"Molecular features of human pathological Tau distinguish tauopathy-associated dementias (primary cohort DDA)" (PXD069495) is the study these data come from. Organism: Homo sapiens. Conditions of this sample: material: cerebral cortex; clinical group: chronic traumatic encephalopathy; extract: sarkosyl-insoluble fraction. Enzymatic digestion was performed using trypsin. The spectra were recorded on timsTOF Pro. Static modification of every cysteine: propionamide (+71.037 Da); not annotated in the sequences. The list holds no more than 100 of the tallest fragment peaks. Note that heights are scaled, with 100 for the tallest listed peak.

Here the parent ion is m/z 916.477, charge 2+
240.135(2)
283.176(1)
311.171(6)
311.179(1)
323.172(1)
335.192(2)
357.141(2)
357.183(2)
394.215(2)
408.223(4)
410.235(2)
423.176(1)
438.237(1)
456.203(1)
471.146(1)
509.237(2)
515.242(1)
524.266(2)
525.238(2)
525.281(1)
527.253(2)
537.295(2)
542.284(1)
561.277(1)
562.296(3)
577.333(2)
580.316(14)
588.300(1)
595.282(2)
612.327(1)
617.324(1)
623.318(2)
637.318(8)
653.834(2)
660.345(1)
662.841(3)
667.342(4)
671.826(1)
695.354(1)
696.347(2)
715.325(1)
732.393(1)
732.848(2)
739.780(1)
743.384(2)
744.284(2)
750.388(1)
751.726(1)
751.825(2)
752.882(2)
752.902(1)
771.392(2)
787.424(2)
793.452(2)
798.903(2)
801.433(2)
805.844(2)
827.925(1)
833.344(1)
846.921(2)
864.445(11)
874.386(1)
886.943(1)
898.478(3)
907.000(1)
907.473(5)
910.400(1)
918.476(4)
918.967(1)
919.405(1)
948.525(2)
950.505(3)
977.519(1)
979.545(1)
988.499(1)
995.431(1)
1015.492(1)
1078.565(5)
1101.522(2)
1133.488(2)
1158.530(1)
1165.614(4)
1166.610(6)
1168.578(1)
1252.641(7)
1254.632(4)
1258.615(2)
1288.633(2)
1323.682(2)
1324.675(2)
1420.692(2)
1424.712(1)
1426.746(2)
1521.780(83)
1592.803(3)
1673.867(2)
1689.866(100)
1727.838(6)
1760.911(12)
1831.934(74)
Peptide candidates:
  AAPAPTASSTININTSTSK: 99%
Molecular formula: C76H130N22O30; Calculated mass: 1830.9323 Da; Bond coverage: 14 of 18; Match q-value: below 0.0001; Organism: Homo sapiens; Residues the ladder does not order: N14-S16, T17-K19
Peak identities:
240.135	b3
283.176	a4
311.171	b4
335.192	y3
408.223	b5
438.237	PAPTA internal
562.296	b7-H2O
580.316	b7
637.318	y6
653.834	y13-NH3 2+
667.342	b8
732.393	y7-H2O
750.388	y7
752.882	y15-NH3 2+
864.445	y8
907.473	p-H2O 2+
950.505	b11-H2O
977.519	y9
1078.565	y10
1165.614	y11
1252.641	y12
1323.682	y13
1324.675	y13 13C
1424.712	y14
1521.780	y15
1592.803	y16
1689.866	y17
1760.911	y18
1831.934	p